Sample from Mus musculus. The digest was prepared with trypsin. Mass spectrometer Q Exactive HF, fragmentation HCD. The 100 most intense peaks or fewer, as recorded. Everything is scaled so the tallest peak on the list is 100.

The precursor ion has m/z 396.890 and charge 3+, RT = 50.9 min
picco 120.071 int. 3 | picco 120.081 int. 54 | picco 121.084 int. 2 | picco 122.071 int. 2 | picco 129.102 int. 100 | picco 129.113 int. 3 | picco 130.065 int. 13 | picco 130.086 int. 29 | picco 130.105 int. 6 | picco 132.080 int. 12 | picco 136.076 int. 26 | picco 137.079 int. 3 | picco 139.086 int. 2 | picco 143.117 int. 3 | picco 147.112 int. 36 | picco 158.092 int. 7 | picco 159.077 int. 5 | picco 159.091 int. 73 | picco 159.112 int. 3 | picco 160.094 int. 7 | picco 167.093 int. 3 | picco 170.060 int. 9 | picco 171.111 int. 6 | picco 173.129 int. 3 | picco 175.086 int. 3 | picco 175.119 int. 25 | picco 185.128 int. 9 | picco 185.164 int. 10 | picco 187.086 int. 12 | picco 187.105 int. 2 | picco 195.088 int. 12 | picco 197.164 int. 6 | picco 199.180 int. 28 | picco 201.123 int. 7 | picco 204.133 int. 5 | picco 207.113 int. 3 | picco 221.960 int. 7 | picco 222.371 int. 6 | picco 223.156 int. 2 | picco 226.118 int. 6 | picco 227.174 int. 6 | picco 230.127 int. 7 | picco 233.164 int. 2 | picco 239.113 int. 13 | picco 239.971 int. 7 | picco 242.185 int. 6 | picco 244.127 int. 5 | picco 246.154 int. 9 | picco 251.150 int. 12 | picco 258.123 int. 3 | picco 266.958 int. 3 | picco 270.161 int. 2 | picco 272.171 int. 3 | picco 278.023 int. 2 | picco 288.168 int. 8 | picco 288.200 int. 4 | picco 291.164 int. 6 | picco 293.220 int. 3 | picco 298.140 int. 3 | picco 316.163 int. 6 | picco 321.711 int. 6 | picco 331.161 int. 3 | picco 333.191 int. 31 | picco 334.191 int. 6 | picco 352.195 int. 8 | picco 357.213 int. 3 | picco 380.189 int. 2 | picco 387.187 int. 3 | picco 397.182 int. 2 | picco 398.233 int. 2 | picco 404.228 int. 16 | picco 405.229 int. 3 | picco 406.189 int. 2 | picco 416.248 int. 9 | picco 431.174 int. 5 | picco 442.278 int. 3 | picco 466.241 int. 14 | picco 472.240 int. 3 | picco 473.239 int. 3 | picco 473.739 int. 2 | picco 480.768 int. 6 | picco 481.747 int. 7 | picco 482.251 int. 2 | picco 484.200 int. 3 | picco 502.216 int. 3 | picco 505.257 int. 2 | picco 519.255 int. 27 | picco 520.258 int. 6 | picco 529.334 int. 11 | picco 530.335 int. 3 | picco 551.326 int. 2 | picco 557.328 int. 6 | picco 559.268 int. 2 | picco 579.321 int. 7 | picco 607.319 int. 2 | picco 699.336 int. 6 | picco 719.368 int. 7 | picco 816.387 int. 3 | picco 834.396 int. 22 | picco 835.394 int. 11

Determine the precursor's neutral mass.
1187.648 Da; that is (m/z − 1.00728) times 3.

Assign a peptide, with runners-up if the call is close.
  LLKDSLDAWK, probability 0.99

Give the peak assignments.
- 129.102: y1-H2O
- 159.091: immonium W
- 147.112: y1
- 333.191: y2
- 130.086: y1-NH3
- 199.180: a2
- 519.255: y4
- 834.396: y7
- 404.228: y3
- 529.334: a5
- 835.394: y7 isotope
- 481.747: y8^2+
- 160.094: immonium W isotope
- 719.368: y6
- 557.328: b5
- 316.163: y2-NH3
- 334.191: y2 isotope
- 227.174: b2
- 520.258: y4 isotope
- 431.174: internal-DSLD
- 357.213: internal-LKD
- 816.387: y7-H2O
- 405.229: y3 isotope
- 331.161: internal-KDS
- 387.187: internal-SLDA
- 530.335: a5 isotope
- 270.161: b5-H2O^2+
- 482.251: y8^2+ isotope